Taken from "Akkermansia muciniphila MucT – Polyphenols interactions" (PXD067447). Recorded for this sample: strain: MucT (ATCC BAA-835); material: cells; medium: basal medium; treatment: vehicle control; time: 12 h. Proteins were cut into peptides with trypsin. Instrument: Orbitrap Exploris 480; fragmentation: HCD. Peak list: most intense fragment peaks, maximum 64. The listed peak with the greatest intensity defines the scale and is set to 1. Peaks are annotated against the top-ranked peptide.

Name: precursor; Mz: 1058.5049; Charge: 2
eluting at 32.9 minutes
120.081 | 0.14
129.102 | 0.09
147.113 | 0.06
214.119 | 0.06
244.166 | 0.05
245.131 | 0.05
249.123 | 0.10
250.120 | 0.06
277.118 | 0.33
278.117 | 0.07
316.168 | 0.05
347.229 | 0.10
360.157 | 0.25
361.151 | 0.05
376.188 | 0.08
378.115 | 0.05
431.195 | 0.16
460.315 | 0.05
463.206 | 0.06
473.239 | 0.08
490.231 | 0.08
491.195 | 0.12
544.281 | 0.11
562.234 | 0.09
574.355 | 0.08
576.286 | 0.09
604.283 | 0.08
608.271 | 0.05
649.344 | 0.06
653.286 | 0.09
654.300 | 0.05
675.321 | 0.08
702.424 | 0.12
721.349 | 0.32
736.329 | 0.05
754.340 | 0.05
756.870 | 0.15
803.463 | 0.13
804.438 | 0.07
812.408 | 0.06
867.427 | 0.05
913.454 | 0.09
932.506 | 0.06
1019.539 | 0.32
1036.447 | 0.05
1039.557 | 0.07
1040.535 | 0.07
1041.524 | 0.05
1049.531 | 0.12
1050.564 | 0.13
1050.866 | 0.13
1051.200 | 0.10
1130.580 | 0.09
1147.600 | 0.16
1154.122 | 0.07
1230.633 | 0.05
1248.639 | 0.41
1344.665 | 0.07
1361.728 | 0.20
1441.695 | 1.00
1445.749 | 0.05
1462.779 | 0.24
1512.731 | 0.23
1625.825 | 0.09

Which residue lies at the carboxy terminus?
Lysine [K].

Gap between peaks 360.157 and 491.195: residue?
It works out to 131.038, which fits methionine (M) (residue mass 131.040).

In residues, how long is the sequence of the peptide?
20 amino acid residues.

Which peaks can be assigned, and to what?
1441.70 -> y_14; 721.35 -> y_14^2+; 360.16 -> b_3; 1512.73 -> y_15; 431.20 -> internal DMLA; 756.87 -> y_15^2+; 491.20 -> b_4; 129.10 -> y_1-18; 1625.83 -> y_16; 576.29 -> a_5; 913.45 -> y_8; 675.32 -> b_6; 604.28 -> b_5; 649.34 -> y_6; 812.41 -> y_7; 463.21 -> a_4; 147.11 -> y_1; 378.12 -> internal MDM; 245.13 -> b_2; 316.17 -> internal MLA

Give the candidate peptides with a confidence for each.
1. LMDMLAPGGSMVTYGAMSRK (confident, 99%)

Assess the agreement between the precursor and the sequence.
m/z calculated: 1058.5065. Resulting error: -1.5 ppm.

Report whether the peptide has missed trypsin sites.
1 in total, after R19.